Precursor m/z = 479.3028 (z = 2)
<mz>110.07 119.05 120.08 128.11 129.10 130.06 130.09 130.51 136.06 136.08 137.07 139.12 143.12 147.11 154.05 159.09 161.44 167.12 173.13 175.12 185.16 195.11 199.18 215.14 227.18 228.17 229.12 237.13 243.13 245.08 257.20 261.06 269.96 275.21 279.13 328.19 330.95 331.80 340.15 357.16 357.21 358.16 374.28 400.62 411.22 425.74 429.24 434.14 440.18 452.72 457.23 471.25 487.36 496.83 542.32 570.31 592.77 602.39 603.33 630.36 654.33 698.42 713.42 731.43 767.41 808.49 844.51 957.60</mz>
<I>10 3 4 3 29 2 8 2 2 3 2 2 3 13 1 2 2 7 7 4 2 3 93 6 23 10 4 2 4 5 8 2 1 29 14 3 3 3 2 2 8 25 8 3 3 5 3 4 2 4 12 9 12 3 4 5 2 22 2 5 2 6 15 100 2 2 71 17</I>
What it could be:
1. LLEDLVKK: 99%
Calculated mass: 956.5906 Da
Precursor mass error: +0.4 ppm
Share of listed intensity explained: 79%
Peptide ends: one end was not made by the enzyme
Ion assignments: 129.10 y1-H2O | 130.09 y1-NH3 | 147.11 y1 | 199.18 a2 | 215.14 int LE-CO | 227.18 b2 | 228.17 int VK | 229.12 int DL | 243.13 int LE | 245.08 int ED | 257.20 y2-H2O | 275.21 y2 | 328.19 int DLV | 340.15 int LED-H2O | 357.21 y6-H2O 2+ | 358.16 int LED | 374.28 y3 | 457.23 int EDLV | 471.25 b4 | 487.36 y4 | 602.39 y5 | 713.42 y6-H2O | 731.43 y6 | 844.51 y7 | 957.60 precursor

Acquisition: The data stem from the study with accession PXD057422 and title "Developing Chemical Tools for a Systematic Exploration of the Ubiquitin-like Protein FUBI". The sample was taken from Homo sapiens. The peptides come from proteins digested with trypsin. Instrument | Orbitrap Exploris 480. Fragment m/z values are singly charged equivalents where a charge could be assigned, and as recorded otherwise.